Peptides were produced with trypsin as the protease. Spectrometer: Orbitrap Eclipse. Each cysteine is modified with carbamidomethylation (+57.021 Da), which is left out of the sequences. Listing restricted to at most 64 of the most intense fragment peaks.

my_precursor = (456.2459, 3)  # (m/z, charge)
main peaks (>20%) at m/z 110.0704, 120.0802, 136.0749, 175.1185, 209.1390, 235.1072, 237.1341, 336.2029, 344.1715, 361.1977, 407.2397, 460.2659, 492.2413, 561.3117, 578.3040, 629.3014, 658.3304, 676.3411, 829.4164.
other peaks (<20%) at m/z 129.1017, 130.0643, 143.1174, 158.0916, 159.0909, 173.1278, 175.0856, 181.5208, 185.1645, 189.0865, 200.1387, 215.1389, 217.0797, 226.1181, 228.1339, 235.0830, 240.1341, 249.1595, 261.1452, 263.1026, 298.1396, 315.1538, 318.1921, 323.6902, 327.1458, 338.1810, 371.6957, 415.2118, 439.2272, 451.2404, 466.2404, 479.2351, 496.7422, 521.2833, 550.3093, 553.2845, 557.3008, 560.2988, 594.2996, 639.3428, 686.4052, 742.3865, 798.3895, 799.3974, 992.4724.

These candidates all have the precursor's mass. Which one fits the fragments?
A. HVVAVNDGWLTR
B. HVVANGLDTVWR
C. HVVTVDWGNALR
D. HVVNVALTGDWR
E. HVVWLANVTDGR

Option B, HVVANGLDTVWR. Looking at matched b and y ions, we get 4 for A, 11 for B, 3 for C, 4 for D and 5 for E.

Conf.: confident
Peak assignments:
mz,ion
175.1185,y1 +R
361.1977,y2 +W
460.2659,y3 +V
561.3117,y4 +T
676.3411,y5 +D
237.1341,b2 +HV
336.2029,b3 +V
407.2397,b4 +A
521.2833,b5 +N
261.1452,b5++
578.3040,b6 +G
158.0916,y1-NH3
344.1715,y2-NH3
658.3304,y5-H2O
829.4164,y7-NH3
415.2118,y7-NH3++
318.1921,b3-H2O
560.2988,b6-H2O
209.1390,a2
550.3093,a6
189.0865,int(DT-CO)
217.0797,int(DT)
110.0704,Imm-H
159.0909,Imm-W